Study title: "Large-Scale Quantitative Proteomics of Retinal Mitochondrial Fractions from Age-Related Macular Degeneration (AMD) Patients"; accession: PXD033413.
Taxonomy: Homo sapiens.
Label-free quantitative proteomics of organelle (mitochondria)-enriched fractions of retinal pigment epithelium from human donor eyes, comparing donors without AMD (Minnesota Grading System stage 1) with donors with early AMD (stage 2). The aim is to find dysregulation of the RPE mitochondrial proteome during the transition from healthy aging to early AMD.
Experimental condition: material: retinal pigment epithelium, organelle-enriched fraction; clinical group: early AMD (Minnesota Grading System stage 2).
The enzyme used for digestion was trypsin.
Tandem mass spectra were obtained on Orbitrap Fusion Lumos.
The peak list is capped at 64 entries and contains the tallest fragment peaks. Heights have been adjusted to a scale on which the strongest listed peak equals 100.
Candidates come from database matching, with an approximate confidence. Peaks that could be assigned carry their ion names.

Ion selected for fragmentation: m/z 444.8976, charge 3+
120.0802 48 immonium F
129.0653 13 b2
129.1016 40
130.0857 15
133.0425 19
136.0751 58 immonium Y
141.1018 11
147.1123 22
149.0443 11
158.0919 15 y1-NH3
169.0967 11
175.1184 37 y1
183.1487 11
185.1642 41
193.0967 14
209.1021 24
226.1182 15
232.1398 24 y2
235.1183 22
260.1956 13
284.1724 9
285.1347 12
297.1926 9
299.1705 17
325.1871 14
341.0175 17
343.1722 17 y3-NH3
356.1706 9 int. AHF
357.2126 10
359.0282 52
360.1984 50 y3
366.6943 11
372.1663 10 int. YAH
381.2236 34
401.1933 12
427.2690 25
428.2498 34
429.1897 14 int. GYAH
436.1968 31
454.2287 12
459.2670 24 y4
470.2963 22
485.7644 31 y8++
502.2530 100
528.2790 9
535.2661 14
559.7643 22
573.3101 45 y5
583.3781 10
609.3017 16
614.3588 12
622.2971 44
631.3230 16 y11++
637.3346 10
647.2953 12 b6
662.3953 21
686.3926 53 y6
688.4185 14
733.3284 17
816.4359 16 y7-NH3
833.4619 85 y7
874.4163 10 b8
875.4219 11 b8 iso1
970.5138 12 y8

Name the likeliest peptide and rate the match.
AGYAHFLNVQGR
Chance of being right: 0.99
Apparently also in the isolation window: DKLILQSVC(+57.02)TR/3 at m/z 444.91, with b3 357.2126, y3 436.1968, b4 470.2963, y4 535.2661, b5 583.3781, y5 622.2971